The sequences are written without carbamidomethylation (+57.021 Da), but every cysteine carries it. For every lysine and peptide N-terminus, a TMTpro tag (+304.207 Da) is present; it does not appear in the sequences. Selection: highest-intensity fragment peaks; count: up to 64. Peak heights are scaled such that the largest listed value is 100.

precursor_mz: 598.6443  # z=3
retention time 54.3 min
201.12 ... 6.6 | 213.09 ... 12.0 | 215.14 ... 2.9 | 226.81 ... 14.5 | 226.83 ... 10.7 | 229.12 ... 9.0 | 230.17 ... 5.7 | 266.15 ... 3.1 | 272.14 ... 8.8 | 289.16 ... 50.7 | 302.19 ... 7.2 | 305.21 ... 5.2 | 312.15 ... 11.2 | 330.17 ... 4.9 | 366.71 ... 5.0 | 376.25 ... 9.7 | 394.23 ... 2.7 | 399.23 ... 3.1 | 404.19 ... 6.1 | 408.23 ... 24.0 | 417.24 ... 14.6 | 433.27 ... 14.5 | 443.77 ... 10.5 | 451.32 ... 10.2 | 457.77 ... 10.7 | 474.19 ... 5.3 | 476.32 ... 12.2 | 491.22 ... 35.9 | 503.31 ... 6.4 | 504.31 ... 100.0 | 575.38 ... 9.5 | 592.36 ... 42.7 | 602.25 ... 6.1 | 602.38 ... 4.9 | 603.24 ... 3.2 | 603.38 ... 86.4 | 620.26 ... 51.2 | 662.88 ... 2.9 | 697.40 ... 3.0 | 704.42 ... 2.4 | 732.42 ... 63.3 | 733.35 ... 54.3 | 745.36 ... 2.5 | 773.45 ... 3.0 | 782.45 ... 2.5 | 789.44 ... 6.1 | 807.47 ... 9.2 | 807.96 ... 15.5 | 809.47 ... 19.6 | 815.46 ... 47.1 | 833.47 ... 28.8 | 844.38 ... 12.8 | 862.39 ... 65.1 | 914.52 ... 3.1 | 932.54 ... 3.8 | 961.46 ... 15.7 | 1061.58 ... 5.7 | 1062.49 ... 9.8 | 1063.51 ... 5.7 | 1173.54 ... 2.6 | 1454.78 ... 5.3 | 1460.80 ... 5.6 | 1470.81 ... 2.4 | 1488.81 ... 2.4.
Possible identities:
1. AGAVETVELESDNR (high)
Modifications: only the fixed ones | Elemental formula: C68[13C]7H125N19[15N]2O29 | Calculated mass: 1792.9128 Da | Error: -0.9 ppm | Bonds covered: 12 of 13 | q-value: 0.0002 | Species: Bdellovibrio bacteriovorus | Observed mass: 1792.911 Da | Stretches of unproven order: N13-R14
Ions assigned:
201.12 ... 6.6 (TV internal) | 213.09 ... 12.0 (none) | 215.14 ... 2.9 (none) | 226.81 ... 14.5 (none) | 226.83 ... 10.7 (none) | 229.12 ... 9.0 (VE internal) | 230.17 ... 5.7 (none) | 266.15 ... 3.1 (none) | 272.14 ... 8.8 (y(2)-NH3) | 289.16 ... 50.7 (y(2)) | 302.19 ... 7.2 (none) | 305.21 ... 5.2 (cleaved tag) | 312.15 ... 11.2 (VET-H2O internal) | 330.17 ... 4.9 (VET internal) | 366.71 ... 5.0 (none) | 376.25 ... 9.7 (b(1)) | 394.23 ... 2.7 (none) | 399.23 ... 3.1 (none) | 404.19 ... 6.1 (y(3)) | 408.23 ... 24.0 (none) | 417.24 ... 14.6 (none) | 433.27 ... 14.5 (b(2)) | 443.77 ... 10.5 (none) | 451.32 ... 10.2 (none) | 457.77 ... 10.7 (none) | 474.19 ... 5.3 (y(4)-NH3) | 476.32 ... 12.2 (a(3)) | 491.22 ... 35.9 (y(4)) | 503.31 ... 6.4 (none) | 504.31 ... 100.0 (b(3)) | 575.38 ... 9.5 (a(4)) | 592.36 ... 42.7 (none) | 602.25 ... 6.1 (y(5)-H2O) | 602.38 ... 4.9 (none) | 603.24 ... 3.2 (none) | 603.38 ... 86.4 (b(4)) | 620.26 ... 51.2 (y(5)) | 662.88 ... 2.9 (none) | 697.40 ... 3.0 (none) | 704.42 ... 2.4 (none) | 732.42 ... 63.3 (b(5)) | 733.35 ... 54.3 (y(6)) | 745.36 ... 2.5 (none) | 773.45 ... 3.0 (none) | 782.45 ... 2.5 (none) | 789.44 ... 6.1 (none) | 807.47 ... 9.2 (none) | 807.96 ... 15.5 (none) | 809.47 ... 19.6 (none) | 815.46 ... 47.1 (b(6)-H2O) | 833.47 ... 28.8 (b(6)) | 844.38 ... 12.8 (y(7)-H2O) | 862.39 ... 65.1 (y(7)) | 914.52 ... 3.1 (b(7)-H2O) | 932.54 ... 3.8 (b(7)) | 961.46 ... 15.7 (y(8)) | 1061.58 ... 5.7 (b(8)) | 1062.49 ... 9.8 (none) | 1063.51 ... 5.7 (none) | 1173.54 ... 2.6 (y(10)-H2O) | 1454.78 ... 5.3 (none) | 1460.80 ... 5.6 (none) | 1470.81 ... 2.4 (none) | 1488.81 ... 2.4 (none).

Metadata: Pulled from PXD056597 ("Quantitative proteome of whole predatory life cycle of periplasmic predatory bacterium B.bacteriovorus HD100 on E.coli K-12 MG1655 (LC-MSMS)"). The sample under study is from Bdellovibrio bacteriovorus HD100. Recorded for this sample: strain: HD100 and K-12 MG1655; material: cell pellet; genotype: wild type; medium: Ca/HEPES buffer. The peptides result from digestion with trypsin. These spectra were measured on Orbitrap Fusion Lumos.